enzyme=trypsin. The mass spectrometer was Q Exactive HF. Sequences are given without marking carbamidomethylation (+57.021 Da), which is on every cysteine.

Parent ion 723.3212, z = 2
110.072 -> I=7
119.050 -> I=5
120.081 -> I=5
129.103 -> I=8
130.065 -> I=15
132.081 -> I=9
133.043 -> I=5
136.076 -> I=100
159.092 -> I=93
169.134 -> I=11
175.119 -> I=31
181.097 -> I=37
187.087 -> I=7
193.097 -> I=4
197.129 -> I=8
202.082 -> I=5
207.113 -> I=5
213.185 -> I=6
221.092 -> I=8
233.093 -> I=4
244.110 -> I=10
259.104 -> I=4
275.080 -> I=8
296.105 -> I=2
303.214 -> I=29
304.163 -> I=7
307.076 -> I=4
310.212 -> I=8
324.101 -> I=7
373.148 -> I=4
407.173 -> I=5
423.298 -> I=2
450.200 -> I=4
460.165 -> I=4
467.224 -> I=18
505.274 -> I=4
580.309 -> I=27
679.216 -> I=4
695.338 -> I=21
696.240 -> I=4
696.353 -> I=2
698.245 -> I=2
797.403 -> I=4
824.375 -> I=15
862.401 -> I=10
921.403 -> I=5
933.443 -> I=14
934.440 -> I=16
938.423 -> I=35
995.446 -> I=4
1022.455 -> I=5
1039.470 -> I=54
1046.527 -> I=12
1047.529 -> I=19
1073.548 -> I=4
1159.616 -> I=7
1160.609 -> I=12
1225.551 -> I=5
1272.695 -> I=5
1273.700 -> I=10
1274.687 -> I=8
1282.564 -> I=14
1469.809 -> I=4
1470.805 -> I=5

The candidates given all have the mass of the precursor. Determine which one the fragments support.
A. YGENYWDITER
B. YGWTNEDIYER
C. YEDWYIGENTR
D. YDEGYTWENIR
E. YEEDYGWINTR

B
For the b and y ions, the match counts are 5 for A, 12 for B, 2 for C, 2 for D and 2 for E.

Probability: 99%
Peak identities:
136.08	immonium Y
159.09	immonium W
1039.47	y8
938.42	y7
175.12	y1
580.31	y4
695.34	y5
467.22	y3
824.38	y6
1282.56	y10
244.11	int GW
221.09	b2
304.16	y2
1225.55	y9
407.17	b3
921.40	y7-NH3
1022.46	y8-NH3
193.10	a2
460.17	int TNED
450.20	y3-NH3